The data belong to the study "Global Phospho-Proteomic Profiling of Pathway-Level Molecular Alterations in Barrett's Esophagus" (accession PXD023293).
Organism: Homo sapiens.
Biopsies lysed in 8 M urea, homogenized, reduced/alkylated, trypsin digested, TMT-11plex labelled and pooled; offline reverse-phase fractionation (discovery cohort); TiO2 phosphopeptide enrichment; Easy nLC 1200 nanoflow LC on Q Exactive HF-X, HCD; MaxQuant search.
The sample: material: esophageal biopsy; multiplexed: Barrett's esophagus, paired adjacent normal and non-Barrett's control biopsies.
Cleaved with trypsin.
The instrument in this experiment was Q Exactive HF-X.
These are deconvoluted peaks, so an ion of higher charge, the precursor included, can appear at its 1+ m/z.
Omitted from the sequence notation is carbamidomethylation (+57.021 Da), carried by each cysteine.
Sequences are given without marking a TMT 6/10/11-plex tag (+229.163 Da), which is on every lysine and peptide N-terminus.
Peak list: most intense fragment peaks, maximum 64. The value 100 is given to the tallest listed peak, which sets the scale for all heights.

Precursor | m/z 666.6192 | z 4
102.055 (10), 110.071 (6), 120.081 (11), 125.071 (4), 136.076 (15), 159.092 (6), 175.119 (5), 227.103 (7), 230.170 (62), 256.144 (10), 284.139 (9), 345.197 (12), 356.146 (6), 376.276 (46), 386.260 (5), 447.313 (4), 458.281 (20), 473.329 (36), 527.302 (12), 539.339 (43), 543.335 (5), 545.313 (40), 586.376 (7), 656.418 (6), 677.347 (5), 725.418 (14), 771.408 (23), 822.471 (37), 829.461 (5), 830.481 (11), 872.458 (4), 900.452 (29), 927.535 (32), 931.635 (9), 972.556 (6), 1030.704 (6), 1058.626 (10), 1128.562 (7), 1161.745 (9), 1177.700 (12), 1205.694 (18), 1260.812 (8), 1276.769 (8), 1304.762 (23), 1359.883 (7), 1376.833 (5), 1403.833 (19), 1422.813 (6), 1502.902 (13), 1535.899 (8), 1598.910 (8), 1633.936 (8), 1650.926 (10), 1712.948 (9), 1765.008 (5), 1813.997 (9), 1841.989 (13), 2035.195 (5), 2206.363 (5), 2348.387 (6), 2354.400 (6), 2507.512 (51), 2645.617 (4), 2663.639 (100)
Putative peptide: DISPEEIDLKNEPWYK
Match confidence: firm
Close rivals: none found
Chemical formula: C114[13C]12H194N23[15N]3O36; Calculated monoisotopic mass: 2662.4463 Da; Error: +0.5 ppm; Explained intensity: 47%; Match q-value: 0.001; Source protein: Sorbin and SH3 domain-containing protein 1 (SORBS1, Q9BX66); Species: Homo sapiens; Observed mass: 2662.448 Da; Order not shown by the fragments: P4-E5
Matched peaks: 230.170 tag ion, 376.276 y1, 539.339 y2, 545.313 b3, 822.471 y4, 900.452 b6, 771.408 b5, 458.281 b2, 136.076 imm Y, 725.418 y3, 1841.989 b12, 527.302 b3-H2O, 345.197 b1, 102.055 imm E, 1650.926 y9, 1712.948 b11, 1813.997 a12, 1535.899 y8, 1598.910 b10, 1128.562 b8, 586.376 internal DLK, 159.092 imm W, 356.146 internal PEE, 1422.813 y7, 872.458 a6